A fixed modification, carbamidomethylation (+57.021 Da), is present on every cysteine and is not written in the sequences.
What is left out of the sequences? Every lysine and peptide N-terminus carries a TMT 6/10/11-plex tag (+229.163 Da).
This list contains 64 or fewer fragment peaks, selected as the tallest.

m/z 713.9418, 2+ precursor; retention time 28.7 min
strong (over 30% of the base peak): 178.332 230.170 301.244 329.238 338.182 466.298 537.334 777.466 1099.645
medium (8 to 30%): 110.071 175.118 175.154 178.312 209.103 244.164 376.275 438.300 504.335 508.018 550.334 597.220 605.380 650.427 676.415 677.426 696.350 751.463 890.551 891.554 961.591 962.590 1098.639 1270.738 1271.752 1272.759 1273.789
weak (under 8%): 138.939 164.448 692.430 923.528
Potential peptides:
- VHAITATQK | 0.99
Mods: only the fixed ones; Precursor error: -1.3 ppm; Share of listed intensity explained: 54%; Bonds covered: 8 of 8; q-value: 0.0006; Species: Homo sapiens; Observed mass: 1425.869 Da; Termini: one end was not made by the enzyme; Stretches of unproven order: none
Peak labels:
110.071,Imm-H
209.103,int(HA)
230.170,whole tag
301.244,a1
329.238,b1
376.275,y1
438.300,a2
466.298,b2
504.335,y2
537.334,b3
605.380,y3
650.427,b4
676.415,y4
751.463,b5
777.466,y5
890.551,y6
961.591,y7
1098.639,y8

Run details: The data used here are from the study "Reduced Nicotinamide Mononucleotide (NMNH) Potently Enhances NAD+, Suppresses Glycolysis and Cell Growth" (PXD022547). Species: Homo sapiens. Conditions of this sample: material: cultured cells. The peptides result from digestion with trypsin. Note that the data were acquired on Orbitrap Fusion Lumos with HCD fragmentation.